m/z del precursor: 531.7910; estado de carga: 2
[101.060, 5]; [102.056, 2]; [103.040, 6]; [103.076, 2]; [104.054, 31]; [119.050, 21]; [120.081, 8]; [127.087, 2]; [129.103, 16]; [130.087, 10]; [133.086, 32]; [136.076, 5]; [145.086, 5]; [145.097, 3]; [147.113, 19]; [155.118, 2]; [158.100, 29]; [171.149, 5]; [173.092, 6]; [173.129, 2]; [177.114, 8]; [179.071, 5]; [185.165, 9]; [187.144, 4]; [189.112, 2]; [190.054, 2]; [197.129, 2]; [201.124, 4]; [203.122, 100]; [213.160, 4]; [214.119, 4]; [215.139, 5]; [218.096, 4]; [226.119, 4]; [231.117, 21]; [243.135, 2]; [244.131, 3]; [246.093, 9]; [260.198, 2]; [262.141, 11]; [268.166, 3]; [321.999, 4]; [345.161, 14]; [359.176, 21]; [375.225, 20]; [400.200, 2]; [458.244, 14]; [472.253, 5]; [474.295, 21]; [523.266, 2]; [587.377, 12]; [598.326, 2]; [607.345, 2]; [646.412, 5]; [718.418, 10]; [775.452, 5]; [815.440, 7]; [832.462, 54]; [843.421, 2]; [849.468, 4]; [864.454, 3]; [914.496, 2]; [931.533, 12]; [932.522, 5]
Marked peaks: 147.11 (y1); 262.14 (y2); 375.23 (y3); 474.30 (y4); 587.38 (y5); 718.42 (y6); 832.46 (y7); 931.53 (y8); 231.12 (b2); 345.16 (b3); 129.10 (y1-18); 130.09 (y1-17); 244.13 (y2-18); 815.44 (y7-17); 914.50 (y8-17); 203.12 (a2); 185.17 (int(IV-28)); 213.16 (int(IV)); 214.12 (int(VN)); 218.10 (int(NM-28)); 246.09 (int(NM)); 359.18 (int(NMI)); 458.24 (int(VNMI)); 104.05 (imm(M))
Hits:
1. MVNMIVLDK | 99%
PTMs: none
Chemical formula: C46H83N11O13S2
Precursor mass error: +5.8 ppm
Bond coverage: 8 of 8
Neutral mass: 1061.567 Da
Order taken from the database: none

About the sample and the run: Sampled organism(s): Homo sapiens. Experimental condition: material: colorectal tissue, microdissected cells (FFPE); clinical group: normal mucosa. The fragments were produced by HCD.